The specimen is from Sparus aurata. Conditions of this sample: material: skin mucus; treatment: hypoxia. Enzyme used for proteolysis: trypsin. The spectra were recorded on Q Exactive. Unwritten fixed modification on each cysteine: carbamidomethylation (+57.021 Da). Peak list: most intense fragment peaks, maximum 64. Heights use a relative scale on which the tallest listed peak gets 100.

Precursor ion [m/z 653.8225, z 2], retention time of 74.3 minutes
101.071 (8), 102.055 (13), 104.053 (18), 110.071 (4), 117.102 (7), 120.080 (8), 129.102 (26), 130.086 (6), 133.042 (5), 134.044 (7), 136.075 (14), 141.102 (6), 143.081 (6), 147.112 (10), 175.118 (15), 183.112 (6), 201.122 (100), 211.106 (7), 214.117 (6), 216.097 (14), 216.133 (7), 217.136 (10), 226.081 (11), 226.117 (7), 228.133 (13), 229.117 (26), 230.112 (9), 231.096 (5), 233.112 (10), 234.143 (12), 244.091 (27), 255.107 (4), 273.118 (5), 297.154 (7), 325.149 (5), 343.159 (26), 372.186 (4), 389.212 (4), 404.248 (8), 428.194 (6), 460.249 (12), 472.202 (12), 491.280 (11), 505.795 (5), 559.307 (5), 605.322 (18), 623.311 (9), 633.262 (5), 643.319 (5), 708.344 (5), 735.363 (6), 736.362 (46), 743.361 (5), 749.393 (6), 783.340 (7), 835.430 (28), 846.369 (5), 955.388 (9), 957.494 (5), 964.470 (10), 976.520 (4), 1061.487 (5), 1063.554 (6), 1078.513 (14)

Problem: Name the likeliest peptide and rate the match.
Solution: DINEVMNSGLSK
Assignment confidence: high

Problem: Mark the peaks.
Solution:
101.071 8 ?
102.055 13 imm. E
104.053 18 imm. M
110.071 4 ?
117.102 7 ?
120.080 8 ?
129.102 26 y_1-H2O+
130.086 6 y_1-NH3+
133.042 5 ?
134.044 7 ?
136.075 14 ?
141.102 6 ?
143.081 6 ?
147.112 10 y_1+
175.118 15 ?
183.112 6 ?
201.122 100 a_2+
211.106 7 b_2-H2O+
214.117 6 ?
216.097 14 int NE-CO
216.133 7 y_2-H2O+
217.136 10 ?
226.081 11 int NE-H2O
226.117 7 ?
228.133 13 int IN
229.117 26 b_2+
230.112 9 ?
231.096 5 ?
233.112 10 ?
234.143 12 y_2+
244.091 27 int NE
255.107 4 ?
273.118 5 ?
297.154 7 ?
325.149 5 b_3-H2O+
343.159 26 b_3+
372.186 4 int NSGL
389.212 4 ?
404.248 8 y_4+
428.194 6 ?
460.249 12 ?
472.202 12 b_4+
491.280 11 y_5+
505.795 5 ?
559.307 5 ?
605.322 18 y_6+
623.311 9 ?
633.262 5 ?
643.319 5 ?
708.344 5 ?
735.363 6 ?
736.362 46 y_7+
743.361 5 ?
749.393 6 ?
783.340 7 ?
835.430 28 y_8+
846.369 5 ?
955.388 9 ?
957.494 5 ?
964.470 10 y_9+
976.520 4 ?
1061.487 5 y_10-NH3+
1063.554 6 ?
1078.513 14 y_10+

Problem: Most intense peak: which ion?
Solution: m/z 201.122 is identified as a_2+, representing the first 2 residues (DI), charge 1+, minus CO.

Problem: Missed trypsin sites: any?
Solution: Count: 0.

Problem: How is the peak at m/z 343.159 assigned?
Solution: For m/z 343.159, the assignment is b_3+: the first 3 residues (DIN), charge 1+.

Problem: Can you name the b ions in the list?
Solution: b2, b3 and b4.